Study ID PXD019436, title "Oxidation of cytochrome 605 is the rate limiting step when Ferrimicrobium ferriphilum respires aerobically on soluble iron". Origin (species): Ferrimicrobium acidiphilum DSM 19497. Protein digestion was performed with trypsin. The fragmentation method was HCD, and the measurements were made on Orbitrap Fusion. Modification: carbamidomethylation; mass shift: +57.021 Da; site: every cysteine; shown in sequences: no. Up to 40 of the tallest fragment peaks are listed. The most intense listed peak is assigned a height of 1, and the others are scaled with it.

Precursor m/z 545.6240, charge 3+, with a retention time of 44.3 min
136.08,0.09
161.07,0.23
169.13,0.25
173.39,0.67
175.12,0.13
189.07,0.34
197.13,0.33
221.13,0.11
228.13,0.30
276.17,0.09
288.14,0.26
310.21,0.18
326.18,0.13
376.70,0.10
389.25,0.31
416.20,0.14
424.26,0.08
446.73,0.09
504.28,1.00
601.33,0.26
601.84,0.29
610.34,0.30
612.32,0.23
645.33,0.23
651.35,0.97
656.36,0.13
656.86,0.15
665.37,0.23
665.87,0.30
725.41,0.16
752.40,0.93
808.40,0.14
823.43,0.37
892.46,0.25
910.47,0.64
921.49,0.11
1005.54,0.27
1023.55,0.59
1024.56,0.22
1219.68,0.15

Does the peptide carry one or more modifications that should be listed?
No.

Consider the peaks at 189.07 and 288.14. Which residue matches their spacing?
Taking the difference yields 99.07, in agreement with valine (V), residue mass 99.07.

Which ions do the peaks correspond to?
y1 +R 175.12; y2 +T 276.17; y3 +L 389.25; y4 +D 504.28; y5 +F 651.35; y5^2 326.18; y6 +T 752.40; y6^2 376.70; y7 +A 823.43; y8 +S 910.47; y9 +L 1023.55; y11 +PV 1219.68; y11^2 610.34; b2 +GM 189.07; b3 +V 288.14; b4 +Q 416.20; b6 +PV 612.32; b7 +L 725.41; y8-H2O 892.46; y8-H2O^2 446.73; y9-H2O 1005.54; y11-H2O^2 601.33; y12-H2O^2 665.37; a2 161.07; internal PV-CO 169.13; internal PV 197.13; internal VQ 228.13; internal PVL 310.21; internal VQPV 424.26; y11-H2O^2+i 601.84; y12-H2O^2+i 665.87

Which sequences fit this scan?
GMVQPVLSATFDLTR
Chance of being right: 0.99
Could also be: none found

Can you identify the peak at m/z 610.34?
The ion observed at m/z 610.34 is y11^2. It represents the last 11 residues (PVLSATFDLTR), charge 2+.

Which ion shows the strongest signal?
m/z 504.28 is assigned as y4, that is, the last 4 residues (DLTR), charge 1+.

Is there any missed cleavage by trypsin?
None were missed.